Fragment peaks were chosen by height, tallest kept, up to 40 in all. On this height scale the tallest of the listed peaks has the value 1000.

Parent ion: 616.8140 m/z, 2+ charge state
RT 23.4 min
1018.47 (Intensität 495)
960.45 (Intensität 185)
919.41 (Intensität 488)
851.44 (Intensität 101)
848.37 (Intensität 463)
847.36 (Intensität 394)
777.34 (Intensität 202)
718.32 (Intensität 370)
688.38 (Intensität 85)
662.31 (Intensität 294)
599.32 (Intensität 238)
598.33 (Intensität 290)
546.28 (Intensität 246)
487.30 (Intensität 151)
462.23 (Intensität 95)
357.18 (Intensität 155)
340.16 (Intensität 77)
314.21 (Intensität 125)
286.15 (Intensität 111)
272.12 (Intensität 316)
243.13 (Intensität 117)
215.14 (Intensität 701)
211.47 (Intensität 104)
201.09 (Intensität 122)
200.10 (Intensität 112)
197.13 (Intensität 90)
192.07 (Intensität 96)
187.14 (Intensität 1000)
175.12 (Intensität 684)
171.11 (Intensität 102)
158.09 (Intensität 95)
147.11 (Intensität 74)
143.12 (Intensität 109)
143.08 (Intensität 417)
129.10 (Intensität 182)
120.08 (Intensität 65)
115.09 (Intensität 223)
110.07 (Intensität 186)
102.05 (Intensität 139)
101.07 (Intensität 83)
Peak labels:
175.12	y1
462.23	y4
662.31	y6
777.34	y7
848.37	y8
919.41	y9
1018.47	y10
215.14	b2
314.21	b3
158.09	y1-NH3
197.13	b2-H2O
187.14	a2
115.09	internal-AA-CO
143.08	internal-AA
143.12	internal-VA-CO
171.11	internal-VA
201.09	internal-AE
102.05	imm E
Best match: TIVAADAETADR
Certainty: 90%
Mods: none
Elemental formula: C50H85N15O21
Mass error: +7.3 ppm
Share of listed intensity explained: 61%
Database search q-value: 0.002
Stretches of unproven order: T1-I2, A7-E8, T9-D11

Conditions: Proteolysis: trypsin. Mass spectrometer used: Q Exactive HF.